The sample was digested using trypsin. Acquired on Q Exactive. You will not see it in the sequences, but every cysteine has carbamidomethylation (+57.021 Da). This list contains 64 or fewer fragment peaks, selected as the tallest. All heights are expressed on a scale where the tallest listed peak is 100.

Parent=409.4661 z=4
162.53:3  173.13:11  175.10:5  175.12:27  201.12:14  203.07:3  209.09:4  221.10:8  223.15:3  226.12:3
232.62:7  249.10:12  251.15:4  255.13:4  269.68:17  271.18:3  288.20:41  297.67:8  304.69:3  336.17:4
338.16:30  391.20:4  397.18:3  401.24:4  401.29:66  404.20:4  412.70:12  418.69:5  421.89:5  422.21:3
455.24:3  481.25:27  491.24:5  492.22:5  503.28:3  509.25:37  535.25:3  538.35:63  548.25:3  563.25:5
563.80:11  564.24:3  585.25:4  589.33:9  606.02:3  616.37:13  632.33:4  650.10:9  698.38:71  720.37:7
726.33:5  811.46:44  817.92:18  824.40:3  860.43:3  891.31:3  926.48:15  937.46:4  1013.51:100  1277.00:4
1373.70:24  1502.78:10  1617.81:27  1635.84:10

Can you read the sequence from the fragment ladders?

A precursor at m/z 409.4661 with charge 4+ means a neutral mass of 1633.835 Da.

The y ions, taken from the C-terminus, build up from water plus a proton (19.018):
y1 175.12: +156.10 = R
y2 288.20: +113.08 = L/I
y3 401.29: +113.09 = L/I
y4 538.35: +137.06 = H
y5 698.38: +160.03 = C(+57.02)
y6 811.46: +113.08 = L/I
y7 926.48: +115.02 = D
y8 1013.51: +87.03 = S
Delta (MH+ - last y): 621.33 = an unassigned stretch

Take a proton (1.007) as the start and read the b series from the N-terminus:
b ion 509.25: +508.24 = an unassigned stretch
b ion 824.40: +315.15 = an unassigned stretch

Between the cleavages of b 509.25 and y 1013.51, by the precursor mass: 113.09 = L/I

The steps fix (508.24 Da)LSDLCHLLR, where a mass stands for residues that they leave open. Mass does not tell L from I, so L stands for either.

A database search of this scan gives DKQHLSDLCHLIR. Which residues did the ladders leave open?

508.24 = DKQH (calculated 508.239)
Whole peptide: calculated 1633.836 Da, measured 1633.835.

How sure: 0.99
Peak identities: 173.13 [internal LS-CO], 175.12 [y1], 201.12 [internal LS], 203.07 [internal SD], 223.15 [internal HL-CO], 226.12 [b2-H2O], 251.15 [internal HL], 255.13 [b4++], 269.68 [y4++], 271.18 [y2-NH3], 288.20 [y2], 401.29 [y3], 412.70 [b7++], 421.89 [y10+++], 481.25 [a4], 491.24 [b4-H2O], 492.22 [b4-NH3], 509.25 [b4], 538.35 [y4], 563.80 [y9++], 632.33 [y10++], 698.38 [y5], 811.46 [y6], 817.92 [precursor++], 824.40 [b7], 926.48 [y7], 1013.51 [y8], 1373.70 [y11-H2O], 1502.78 [y12-NH3]